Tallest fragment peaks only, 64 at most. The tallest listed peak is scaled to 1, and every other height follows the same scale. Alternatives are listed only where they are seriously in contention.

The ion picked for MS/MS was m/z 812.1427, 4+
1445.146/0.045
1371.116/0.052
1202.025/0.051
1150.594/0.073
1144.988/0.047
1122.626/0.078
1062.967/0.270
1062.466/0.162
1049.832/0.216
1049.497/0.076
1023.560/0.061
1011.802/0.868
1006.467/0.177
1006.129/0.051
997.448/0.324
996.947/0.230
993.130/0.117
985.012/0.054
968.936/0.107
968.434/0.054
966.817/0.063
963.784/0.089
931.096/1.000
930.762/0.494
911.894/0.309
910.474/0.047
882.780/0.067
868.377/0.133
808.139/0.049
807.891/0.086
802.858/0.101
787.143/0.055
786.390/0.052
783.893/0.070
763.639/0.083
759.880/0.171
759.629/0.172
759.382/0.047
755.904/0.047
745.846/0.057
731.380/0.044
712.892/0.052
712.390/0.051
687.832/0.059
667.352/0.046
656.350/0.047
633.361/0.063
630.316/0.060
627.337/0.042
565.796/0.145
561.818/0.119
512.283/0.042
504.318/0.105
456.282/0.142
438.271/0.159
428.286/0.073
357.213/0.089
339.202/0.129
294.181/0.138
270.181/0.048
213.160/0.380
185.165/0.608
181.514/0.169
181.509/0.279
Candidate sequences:
- VLGSVPARNEVMGLSMDDDEPREDEPLFK (confidence 99%)
Theoretical neutral mass: 3244.5380 Da
Precursor error: +1.1 ppm
Share of listed intensity explained: 78%
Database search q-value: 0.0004
Order not shown by the fragments: P6-E10, P21-D24, P26-L27, F28-K29
Ion assignments: 931.096 y24(3+) 13C, 1011.802 y27(3+), 185.165 a2, 930.762 y24(3+), 213.160 b2, 997.448 y17(2+) 13C, 911.894 y15(2+), 1062.967 y18(2+) 13C, 996.947 y17(2+), 1049.832 y28(3+) 13C, 1062.466 y18(2+), 438.271 b5-H2O, 565.796 y9(2+), 456.282 b5, 294.181 y2, 868.377 y14(2+), 339.202 b4-H2O, 561.818 b11(2+), 968.936 y16(2+) 13C, 504.318 y4, 802.858 y13(2+), 357.213 b4, 963.784 y25(3+), 807.891 parent-NH3(4+), 1122.626 b11, 1049.497 y28(3+), 428.286 a5, 633.361 y5, 1023.560 b10, 630.316 y10(2+), 687.832 y11(2+), 968.434 y16(2+), 712.892 b14(2+) 13C, 712.390 b14(2+), 808.139 parent-NH3(4+) 13C, 270.181 b3, 755.904 b15(2+), 667.352 int(PARNEV), 512.283 b10(2+), 627.337 b12(2+)

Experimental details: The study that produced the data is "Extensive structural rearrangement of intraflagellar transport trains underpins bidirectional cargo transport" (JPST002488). The origin of the sample is Chlamydomonas reinhardtii. For digestion, trypsin was used. The mass spectrometer used for acquisition was Orbitrap Eclipse.